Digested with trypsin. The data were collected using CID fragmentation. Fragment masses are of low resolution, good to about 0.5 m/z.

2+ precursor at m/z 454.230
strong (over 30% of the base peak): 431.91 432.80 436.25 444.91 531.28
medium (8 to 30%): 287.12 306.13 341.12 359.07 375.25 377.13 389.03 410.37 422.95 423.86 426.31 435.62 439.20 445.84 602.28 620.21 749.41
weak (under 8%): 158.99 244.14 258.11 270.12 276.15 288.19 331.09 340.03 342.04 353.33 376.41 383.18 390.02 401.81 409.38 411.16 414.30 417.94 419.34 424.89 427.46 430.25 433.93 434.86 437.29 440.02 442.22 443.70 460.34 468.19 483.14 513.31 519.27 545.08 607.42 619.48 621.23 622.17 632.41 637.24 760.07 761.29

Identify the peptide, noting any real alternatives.
[Carbamyl]-DFAAALEK
Est. probability: 85%

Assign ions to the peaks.
444.91 parent-H2O^2 | 531.28 y5 | 602.28 y6 | 377.13 b3 | 749.41 y7 | 359.07 b3-H2O | 375.25 y7^2 | 306.13 b2 | 460.34 y4 | 442.22 y4-H2O | 761.29 b7 | 519.27 b5 | 632.41 b6 | 158.99 b1 | 276.15 y2 | 430.25 b4-H2O | 513.31 y5-H2O | 258.11 y2-H2O

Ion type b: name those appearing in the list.
b1, b2, b3, b5, b6 and b7.

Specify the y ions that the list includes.
y2, y4, y5, y6 and y7.